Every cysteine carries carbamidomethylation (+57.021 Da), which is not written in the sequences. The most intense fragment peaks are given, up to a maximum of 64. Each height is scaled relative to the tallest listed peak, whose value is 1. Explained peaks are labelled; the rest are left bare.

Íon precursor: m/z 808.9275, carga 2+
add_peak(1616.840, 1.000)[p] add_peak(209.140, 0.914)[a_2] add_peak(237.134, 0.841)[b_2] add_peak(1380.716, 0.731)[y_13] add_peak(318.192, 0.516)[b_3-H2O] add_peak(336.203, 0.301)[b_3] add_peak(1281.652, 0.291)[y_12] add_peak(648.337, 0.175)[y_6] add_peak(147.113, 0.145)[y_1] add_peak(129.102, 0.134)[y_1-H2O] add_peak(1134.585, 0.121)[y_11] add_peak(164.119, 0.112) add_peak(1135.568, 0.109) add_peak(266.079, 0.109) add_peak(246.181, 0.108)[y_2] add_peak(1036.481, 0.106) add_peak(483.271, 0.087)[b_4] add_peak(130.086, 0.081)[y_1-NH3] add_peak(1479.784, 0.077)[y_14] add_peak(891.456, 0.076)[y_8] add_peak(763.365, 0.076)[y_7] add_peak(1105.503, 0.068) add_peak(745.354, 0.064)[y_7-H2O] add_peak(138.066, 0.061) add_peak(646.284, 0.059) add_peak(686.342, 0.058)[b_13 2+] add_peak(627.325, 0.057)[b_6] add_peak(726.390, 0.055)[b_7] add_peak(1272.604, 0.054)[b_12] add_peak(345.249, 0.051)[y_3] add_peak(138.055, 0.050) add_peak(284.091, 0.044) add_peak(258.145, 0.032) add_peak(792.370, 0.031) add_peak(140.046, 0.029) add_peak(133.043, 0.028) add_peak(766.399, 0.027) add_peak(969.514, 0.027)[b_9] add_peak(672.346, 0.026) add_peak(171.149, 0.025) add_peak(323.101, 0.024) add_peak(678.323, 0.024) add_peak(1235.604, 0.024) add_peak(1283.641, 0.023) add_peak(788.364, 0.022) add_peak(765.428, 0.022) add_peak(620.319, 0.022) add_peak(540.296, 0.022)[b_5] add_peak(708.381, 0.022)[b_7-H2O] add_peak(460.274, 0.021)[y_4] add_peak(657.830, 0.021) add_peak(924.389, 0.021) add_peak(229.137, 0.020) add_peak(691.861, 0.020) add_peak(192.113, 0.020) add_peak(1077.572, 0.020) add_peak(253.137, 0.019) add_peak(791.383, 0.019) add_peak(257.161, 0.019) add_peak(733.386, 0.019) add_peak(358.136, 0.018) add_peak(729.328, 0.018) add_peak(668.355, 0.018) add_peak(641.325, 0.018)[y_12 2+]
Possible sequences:
#1 HVVFGSVKDGMDVVK | almost certain
Modified residues: none
Molecular formula: C72H117N19O21S
Calculated monoisotopic mass: 1615.8392 Da
Error: +0.8 ppm
Intensity explained: 82%
Backbone bonds with an ion: 13 of 14
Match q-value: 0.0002
Species: Nematostella vectensis
Neutral mass: 1615.840 Da

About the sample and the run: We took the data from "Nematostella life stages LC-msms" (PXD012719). Sample source (organism): Nematostella vectensis. The enzyme used for digestion was trypsin. Recorded on Q Exactive. Note that fragments of known charge are reported as if singly charged.